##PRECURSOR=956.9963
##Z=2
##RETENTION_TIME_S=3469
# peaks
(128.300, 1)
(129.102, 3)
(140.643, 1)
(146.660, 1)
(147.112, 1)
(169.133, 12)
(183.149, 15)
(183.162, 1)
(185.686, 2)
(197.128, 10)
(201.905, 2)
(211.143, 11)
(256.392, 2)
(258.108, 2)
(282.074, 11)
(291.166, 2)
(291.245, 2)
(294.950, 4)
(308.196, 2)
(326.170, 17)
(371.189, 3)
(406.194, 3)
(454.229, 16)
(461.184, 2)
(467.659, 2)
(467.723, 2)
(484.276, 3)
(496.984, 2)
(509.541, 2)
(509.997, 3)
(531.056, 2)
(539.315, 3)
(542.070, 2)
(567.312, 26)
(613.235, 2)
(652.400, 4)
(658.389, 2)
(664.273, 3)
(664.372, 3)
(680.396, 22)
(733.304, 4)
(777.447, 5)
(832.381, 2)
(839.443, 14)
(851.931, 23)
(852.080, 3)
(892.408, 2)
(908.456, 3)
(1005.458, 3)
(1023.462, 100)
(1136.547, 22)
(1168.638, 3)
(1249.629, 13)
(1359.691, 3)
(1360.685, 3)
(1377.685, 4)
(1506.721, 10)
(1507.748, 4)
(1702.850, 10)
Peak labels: 147.112: y1 +K | 291.166: y3 +GS | 406.194: y4 +D | 664.273: y6 +EE | 1023.462: y9 +PYV | 1136.547: y10 +I | 1249.629: y11 +L | 1377.685: y12 +Q | 1506.721: y13 +E | 1702.850: y15 +PV | 851.931: y15++ | 211.143: b2 +PI | 308.196: b3 +P | 664.372: b6 +VEQ | 777.447: b7 +L | 129.102: y1-H2O | 1005.458: y9-H2O | 1359.691: y12-H2O | 183.149: a2 | 169.133: internal-PV-CO | 197.128: internal-PV | 258.108: internal-EQ | 326.170: internal-PVE | 371.189: internal-EQL | 454.229: internal-PVEQ | 484.276: internal-EQLI | 567.312: internal-PVEQL | 680.396: internal-PVEQLI | 733.304: internal-PYVEED | 1360.685: y12-H2O M+1
Best match: PIPVEQLIPYVEEDGSK, probability 99%
Precursor mass error: -2.6 ppm | Protein's organism: Homo sapiens | Precursor neutral mass: 1911.978 Da

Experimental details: Source organism: Homo sapiens. Which fragmentation method? HCD.